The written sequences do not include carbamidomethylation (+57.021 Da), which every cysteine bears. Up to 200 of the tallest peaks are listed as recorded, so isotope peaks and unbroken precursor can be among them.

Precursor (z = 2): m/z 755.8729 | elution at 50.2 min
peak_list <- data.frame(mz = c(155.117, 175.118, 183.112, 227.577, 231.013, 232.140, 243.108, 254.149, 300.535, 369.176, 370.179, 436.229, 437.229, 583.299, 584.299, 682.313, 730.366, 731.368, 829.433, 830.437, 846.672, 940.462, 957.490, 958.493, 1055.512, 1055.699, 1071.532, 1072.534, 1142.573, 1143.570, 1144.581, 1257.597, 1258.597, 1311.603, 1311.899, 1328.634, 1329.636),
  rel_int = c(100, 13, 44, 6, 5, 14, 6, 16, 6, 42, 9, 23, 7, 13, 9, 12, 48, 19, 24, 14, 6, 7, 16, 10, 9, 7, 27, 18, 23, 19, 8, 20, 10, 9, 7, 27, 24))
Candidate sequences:
1. (+26.02)-GVADANQVFFGFGR (0.85)
PTMs: an acetaldehyde adduct on the N-terminus; Precursor mass error: -3.4 ppm; Cleavages seen: 11 of 13; Measured neutral mass: 1509.731 Da; Order not fixed by the main ion series: G1-V2, G11-F12
Peak assignments: y1 = 175.12, y2 = 232.14, y4 = 436.23, y5 = 583.30, y6 = 730.37, y7 = 829.43, y8 = 957.49, y9 = 1071.53, y10 = 1142.57, y11 = 1257.60, y12 = 1328.63, b2 = 183.11, b3 = 254.15, b4 = 369.18, b7 = 682.31, y8-NH3 = 940.46, y12-NH3 = 1311.60, a2 = 155.12, NQ internal = 243.11, b4 iso1 = 370.18, y4 iso1 = 437.23, y5 iso1 = 584.30, y6 iso1 = 731.37, y7 iso1 = 830.44, y8 iso1 = 958.49, y9 iso1 = 1072.53, y10 iso1 = 1143.57, y10 iso2 = 1144.58, y11 iso1 = 1258.60, y12 iso1 = 1329.64

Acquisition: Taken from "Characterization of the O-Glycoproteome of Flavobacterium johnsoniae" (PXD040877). Biological source: Flavobacterium johnsoniae UW101. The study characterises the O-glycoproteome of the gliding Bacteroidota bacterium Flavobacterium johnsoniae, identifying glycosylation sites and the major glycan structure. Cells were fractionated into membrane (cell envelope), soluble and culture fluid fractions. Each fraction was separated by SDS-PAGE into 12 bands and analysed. The sample: strain: UW101; extract: SDS-PAGE gel bands, trypsin digest. Digestion was done with trypsin. Instrument: Orbitrap Fusion Lumos.